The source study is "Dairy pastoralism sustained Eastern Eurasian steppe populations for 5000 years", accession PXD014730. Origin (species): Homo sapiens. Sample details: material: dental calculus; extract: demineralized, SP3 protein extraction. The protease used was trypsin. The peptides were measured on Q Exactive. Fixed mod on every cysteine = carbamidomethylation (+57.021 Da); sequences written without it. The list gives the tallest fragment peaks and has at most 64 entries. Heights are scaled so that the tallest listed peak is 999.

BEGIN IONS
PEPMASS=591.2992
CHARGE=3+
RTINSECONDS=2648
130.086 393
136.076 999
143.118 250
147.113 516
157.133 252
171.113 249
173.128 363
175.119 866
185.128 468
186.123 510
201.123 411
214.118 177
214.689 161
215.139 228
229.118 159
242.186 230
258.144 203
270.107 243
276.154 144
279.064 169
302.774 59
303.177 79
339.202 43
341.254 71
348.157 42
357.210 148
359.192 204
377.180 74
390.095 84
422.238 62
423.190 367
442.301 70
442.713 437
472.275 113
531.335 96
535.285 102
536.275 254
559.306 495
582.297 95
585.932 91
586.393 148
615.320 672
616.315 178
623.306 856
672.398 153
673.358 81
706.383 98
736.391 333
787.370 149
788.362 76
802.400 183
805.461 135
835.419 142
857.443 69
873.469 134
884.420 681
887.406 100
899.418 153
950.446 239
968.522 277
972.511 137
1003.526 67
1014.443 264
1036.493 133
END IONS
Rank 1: IKVTTSQDM[Dioxidation]LSIM[Oxidation]EK 0.90
Formula: C73H130N18O28S2 | Calculated monoisotopic mass: 1770.8743 Da | Share of listed intensity explained: 35% | Backbone bonds with an ion: 11 of 14 | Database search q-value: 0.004 | Species: Homo sapiens | Precursor neutral mass: 1770.876 Da
Labelled peaks: y_1 (147.11), y_2 (276.15), y_3 (423.19), y_4 (536.28), y_5 (623.31), y_6 (736.39), y_7 (899.42), y_8 (1014.44), b_2 (242.19), b_3 (341.25), b_4 (442.30), b_8 (873.47), b_9 (1036.49), y_1-NH3 (130.09), y_2-H2O (258.14), y_3-CH4SO (359.19), y_4-CH4SO (472.28), y_5-CH4SO (559.31), y_7-CH4SO (835.42), y_8-CH4SO (950.45), int. SIM[Oxidation] (348.16)